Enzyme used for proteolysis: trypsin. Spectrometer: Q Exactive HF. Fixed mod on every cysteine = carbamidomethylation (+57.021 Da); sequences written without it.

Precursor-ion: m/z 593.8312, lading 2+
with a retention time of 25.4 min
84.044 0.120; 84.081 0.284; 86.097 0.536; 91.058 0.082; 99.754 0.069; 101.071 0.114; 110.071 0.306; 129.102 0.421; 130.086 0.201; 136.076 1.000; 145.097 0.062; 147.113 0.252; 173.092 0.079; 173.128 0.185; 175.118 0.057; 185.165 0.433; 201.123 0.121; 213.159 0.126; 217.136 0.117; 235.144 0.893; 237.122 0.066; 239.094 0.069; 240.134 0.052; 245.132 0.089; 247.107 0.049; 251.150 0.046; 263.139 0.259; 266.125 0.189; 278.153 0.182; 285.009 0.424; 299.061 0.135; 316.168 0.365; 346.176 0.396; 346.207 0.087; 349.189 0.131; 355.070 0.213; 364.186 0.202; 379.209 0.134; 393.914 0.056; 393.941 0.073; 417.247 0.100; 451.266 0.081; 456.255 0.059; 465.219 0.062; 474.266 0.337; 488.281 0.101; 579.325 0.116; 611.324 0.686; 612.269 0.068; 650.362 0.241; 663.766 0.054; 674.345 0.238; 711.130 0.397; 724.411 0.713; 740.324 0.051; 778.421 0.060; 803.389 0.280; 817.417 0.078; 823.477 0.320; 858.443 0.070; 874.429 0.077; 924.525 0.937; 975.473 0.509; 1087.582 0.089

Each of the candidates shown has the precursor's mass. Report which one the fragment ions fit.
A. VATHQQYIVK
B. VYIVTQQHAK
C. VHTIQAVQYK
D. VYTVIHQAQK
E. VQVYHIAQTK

D

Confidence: firm, 99%
Annotation:
immonium Y 136.08
y8 924.53
a2 235.14
y6 724.41
y5 611.32
immonium L/I 86.10
y1-H2O 129.10
b3-H2O 346.18
y4 474.27
y7 823.48
immonium H 110.07
immonium K-NH3 84.08
b2 263.14
y1 147.11
b3 364.19
y1-NH3 130.09
internal HQ 266.13
internal TV-CO 173.13
internal IHQ 379.21
internal TV 201.12
immonium Q-NH3 84.04
immonium Q 101.07
y9 1087.58
y3 346.21
internal TVIH 451.27
internal HQAQ 465.22
y4-H2O 456.26
internal IH 251.15
Apparently also in the isolation window: IVTAEGEAQAAK/2 at m/z 594.32, with b2 213.16, y4 417.25, y5 488.28, y7 674.35, y8 803.39, y9 874.43, y10 975.47